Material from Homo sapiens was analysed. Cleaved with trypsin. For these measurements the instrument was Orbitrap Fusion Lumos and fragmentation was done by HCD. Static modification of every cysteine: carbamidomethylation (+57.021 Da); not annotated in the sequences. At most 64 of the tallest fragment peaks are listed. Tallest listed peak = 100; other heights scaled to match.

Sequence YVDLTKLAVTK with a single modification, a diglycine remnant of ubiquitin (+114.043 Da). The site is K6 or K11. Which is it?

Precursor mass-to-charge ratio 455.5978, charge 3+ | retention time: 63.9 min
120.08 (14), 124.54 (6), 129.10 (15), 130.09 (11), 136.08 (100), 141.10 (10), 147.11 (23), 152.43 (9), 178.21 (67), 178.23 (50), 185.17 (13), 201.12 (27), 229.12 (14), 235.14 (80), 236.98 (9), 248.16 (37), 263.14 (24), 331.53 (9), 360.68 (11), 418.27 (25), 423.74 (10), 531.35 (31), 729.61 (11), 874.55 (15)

The modified residue is K6: YVDLTK[GG]LAVTK. Fits K6, not K11: y2+ at 248.16, y4+ at 418.27 and y5+ at 531.35.

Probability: 99%
Fragment annotation: 129.10 -> y1-H2O+; 130.09 -> y1-NH3+; 136.08 -> imm Y; 147.11 -> y1+; 201.12 -> y4-NH3++; 229.12 -> int(DL); 235.14 -> a2+; 248.16 -> y2+; 263.14 -> b2+; 418.27 -> y4+; 531.35 -> y5+